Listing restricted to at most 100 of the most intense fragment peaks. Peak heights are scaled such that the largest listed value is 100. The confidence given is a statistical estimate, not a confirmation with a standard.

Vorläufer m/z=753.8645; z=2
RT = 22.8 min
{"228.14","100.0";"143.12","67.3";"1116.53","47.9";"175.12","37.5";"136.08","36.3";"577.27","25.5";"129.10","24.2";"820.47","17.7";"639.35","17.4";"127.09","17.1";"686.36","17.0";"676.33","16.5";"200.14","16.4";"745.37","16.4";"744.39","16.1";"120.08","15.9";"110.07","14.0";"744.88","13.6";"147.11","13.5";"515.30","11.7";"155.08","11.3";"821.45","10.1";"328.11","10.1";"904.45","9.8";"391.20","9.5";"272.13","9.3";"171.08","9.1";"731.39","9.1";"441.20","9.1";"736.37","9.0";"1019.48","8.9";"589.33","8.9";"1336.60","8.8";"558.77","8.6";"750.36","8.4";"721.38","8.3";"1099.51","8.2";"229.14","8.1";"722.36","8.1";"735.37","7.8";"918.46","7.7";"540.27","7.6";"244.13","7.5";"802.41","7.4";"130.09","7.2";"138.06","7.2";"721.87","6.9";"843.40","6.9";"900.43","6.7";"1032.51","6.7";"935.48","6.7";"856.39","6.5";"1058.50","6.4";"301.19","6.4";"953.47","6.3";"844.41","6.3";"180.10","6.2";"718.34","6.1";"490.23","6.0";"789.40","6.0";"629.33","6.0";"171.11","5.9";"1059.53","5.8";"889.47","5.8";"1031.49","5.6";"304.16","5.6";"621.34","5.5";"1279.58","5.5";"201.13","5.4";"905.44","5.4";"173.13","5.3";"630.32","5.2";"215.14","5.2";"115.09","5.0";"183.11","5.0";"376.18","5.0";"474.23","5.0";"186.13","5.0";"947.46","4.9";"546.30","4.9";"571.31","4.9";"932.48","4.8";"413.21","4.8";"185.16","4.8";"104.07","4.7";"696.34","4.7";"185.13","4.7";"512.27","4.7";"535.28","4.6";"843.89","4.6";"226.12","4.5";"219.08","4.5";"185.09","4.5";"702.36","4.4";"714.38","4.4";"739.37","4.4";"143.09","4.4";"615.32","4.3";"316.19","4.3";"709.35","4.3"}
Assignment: [Carbamidomethyl]-IGYPDDIVSNDNK (0.85)
Modifications: carbamidomethylation on the N-terminus
Formula: C64H99N17O25
Monoisotopic mass: 1505.6998 Da
Cleavages seen: 11 of 12
Protein match: Neprilysin (MME, P08473)
Location: 480-492
Species: Homo sapiens
Precursor neutral mass: 1505.714 Da
Order not shown by the fragments: D11-N12
Peak assignments: 228.14 is b2+, 143.12 is a1+, 1116.53 is y10+, 136.08 is imm(Y), 577.27 is y5+, 129.10 is y1-H2O+, 676.33 is y6+, 200.14 is a2+, 147.11 is y1+, 904.45 is y8+, 391.20 is b3+, 1019.48 is y9+, 1336.60 is y12+, 558.77 is y10++, 1099.51 is y10-NH3+, 540.27 is int(PDDIV), 244.13 is y2-NH3+, 130.09 is y1-NH3+, 490.23 is y4+, 789.40 is y7+, 171.11 is b1+, 1279.58 is y11+, 376.18 is y3+

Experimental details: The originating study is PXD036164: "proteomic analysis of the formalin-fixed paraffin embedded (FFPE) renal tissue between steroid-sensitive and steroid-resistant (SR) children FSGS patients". The sample was taken from Homo sapiens. The sample: material: kidney biopsy, formalin-fixed paraffin-embedded; clinical group: focal segmental glomerulosclerosis (children). The proteins underwent trypsin digestion. Spectra from Q Exactive HF, fragmentation method HCD.